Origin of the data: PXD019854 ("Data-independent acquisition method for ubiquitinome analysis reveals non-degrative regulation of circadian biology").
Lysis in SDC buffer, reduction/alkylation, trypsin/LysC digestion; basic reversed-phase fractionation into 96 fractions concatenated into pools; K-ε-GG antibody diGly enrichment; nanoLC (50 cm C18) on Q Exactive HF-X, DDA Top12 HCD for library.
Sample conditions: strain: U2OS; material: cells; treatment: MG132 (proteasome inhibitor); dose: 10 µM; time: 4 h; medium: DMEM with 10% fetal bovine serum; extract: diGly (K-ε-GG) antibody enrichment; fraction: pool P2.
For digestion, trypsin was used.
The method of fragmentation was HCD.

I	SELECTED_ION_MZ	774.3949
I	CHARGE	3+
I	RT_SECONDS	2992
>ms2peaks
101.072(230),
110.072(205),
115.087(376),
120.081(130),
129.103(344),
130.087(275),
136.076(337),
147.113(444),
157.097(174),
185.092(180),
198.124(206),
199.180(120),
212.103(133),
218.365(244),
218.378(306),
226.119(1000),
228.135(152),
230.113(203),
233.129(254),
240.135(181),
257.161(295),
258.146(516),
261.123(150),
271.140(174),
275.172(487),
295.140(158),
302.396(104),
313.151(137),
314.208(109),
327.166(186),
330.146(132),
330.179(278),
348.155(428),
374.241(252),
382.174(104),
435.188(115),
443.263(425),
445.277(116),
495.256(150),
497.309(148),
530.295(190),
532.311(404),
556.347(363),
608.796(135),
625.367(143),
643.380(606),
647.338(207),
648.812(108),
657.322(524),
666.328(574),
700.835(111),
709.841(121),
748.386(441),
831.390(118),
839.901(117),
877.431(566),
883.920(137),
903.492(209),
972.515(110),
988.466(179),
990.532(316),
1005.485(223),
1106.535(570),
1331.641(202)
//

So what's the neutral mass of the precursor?
Subtract 1.00728 from the m/z and multiply the result by 3: 2320.163 Da.

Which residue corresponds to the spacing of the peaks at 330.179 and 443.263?
It works out to 113.084, which fits leucine or isoleucine (L/I) (residue mass 113.084).

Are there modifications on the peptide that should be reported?
Affirmative: a diglycine remnant of ubiquitin on K2.

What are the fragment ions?
147.113 y1, 275.172 y2, 374.241 y3, 445.277 y4, 532.311 y5, 647.338 y6, 748.386 y7, 877.431 y8, 1005.485 y9, 1106.535 y10, 1331.641 y12, 666.328 y12^2, 709.841 y13^2, 839.901 y15^2, 330.179 b2, 443.263 b3, 556.347 b4, 643.380 b5, 903.492 b7, 990.532 b8, 129.103 y1-H2O, 130.087 y1-NH3, 257.161 y2-H2O, 258.146 y2-NH3, 988.466 y9-NH3, 608.796 y11-H2O^2, 657.322 y12-H2O^2, 700.835 y13-H2O^2, 831.390 y15-NH3^2, 313.151 b2-NH3, 625.367 b5-H2O, 972.515 b8-H2O, 157.097 SP-CO internal, 185.092 SP internal, 198.124 PQ-CO internal, 212.103 QT-H2O internal, 226.119 PQ internal, 228.135 VQ internal, 230.113 QT internal, 233.129 PY-CO internal, 261.123 PY internal, 314.208 LLS internal, 327.166 PQT internal, 330.146 SPY-H2O internal, 348.155 SPY internal, 435.188 SPYS internal, 101.072 Imm-Q, 136.076 Imm-Y

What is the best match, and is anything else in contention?
SK(gg)LLSPYSPQTQETDSAVQK, 0.99

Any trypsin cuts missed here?
Zero missed sites.

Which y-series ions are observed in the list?
y1, y2, y3, y4, y5, y6, y7, y8, y9, y10, y12, y13 and y15.

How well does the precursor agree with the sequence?
Referenced to the computed m/z of 774.3922, the error is +3.5 ppm.